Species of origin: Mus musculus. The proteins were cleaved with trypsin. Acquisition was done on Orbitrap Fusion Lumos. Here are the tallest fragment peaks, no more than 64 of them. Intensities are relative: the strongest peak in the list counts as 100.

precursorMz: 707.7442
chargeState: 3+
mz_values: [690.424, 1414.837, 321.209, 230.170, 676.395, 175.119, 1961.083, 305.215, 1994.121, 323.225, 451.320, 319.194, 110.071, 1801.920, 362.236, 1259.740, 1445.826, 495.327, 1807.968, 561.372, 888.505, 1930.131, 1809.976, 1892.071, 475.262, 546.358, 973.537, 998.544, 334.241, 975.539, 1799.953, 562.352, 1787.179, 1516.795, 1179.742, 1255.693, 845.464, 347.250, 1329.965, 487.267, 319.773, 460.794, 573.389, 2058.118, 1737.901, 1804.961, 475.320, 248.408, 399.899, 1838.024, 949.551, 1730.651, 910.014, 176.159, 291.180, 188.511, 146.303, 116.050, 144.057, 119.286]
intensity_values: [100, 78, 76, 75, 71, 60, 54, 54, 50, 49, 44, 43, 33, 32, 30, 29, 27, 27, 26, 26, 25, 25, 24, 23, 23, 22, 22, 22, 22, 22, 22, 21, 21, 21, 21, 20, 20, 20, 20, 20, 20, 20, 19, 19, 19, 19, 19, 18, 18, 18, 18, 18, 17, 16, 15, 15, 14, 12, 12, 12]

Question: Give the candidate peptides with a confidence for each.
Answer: [+304.2071]-GLSNPAEVEALREK[+304.2071] - 0.99

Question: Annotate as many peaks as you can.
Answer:
- whole tag, 305.215
- a1, 334.241
- b1, 362.236
- y1, 451.320
- y5²⁺, 460.794
- b2, 475.320
- b3, 562.352
- b4, 676.395
- y10, 1445.826

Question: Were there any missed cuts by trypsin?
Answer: missed=1; after R12.

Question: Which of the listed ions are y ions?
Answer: y1, y5 and y10.

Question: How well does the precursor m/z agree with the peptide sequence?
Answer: The expected m/z is 707.7435, making the error +1.0 ppm.